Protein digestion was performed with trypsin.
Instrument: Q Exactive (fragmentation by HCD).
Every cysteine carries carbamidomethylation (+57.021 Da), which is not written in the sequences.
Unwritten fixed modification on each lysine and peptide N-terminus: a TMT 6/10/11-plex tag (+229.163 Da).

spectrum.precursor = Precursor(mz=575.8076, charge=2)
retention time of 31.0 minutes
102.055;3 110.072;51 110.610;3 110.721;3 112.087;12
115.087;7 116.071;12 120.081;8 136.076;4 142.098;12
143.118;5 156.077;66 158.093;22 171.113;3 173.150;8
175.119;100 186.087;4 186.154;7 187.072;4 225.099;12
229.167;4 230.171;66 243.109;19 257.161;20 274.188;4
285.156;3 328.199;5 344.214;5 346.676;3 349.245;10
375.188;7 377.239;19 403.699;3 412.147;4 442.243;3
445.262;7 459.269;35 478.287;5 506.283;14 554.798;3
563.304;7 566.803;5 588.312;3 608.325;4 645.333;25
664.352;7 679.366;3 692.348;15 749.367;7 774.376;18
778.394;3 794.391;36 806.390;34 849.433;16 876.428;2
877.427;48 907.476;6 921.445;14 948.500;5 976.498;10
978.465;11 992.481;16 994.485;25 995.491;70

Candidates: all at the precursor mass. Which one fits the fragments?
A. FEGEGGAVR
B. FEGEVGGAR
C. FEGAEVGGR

A fits best. The b and y ion matches total 14 for A, 10 for B and 8 for C.

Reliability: 0.99
Peak identities: 102.055 (Imm-E), 112.087 (Imm-R-NH3), 120.081 (Imm-F), 143.118 (internal AV-CO), 158.093 (y1-NH3), 171.113 (internal AV), 175.119 (y1), 186.087 (internal GGA), 187.072 (internal EG), 230.171 (whole tag), 257.161 (y2-NH3), 274.188 (y2), 285.156 (internal GGAV), 328.199 (y3-NH3), 349.245 (a1), 377.239 (b1), 442.243 (y5-NH3), 459.269 (y5), 478.287 (a2), 506.283 (b2), 563.304 (b3), 566.803 (parent-H2O++), 588.312 (y6), 645.333 (y7), 664.352 (a4), 692.348 (b4), 749.367 (b5), 774.376 (y8), 778.394 (a6), 806.390 (b6), 849.433 (a7), 877.427 (b7), 948.500 (a8), 976.498 (b8)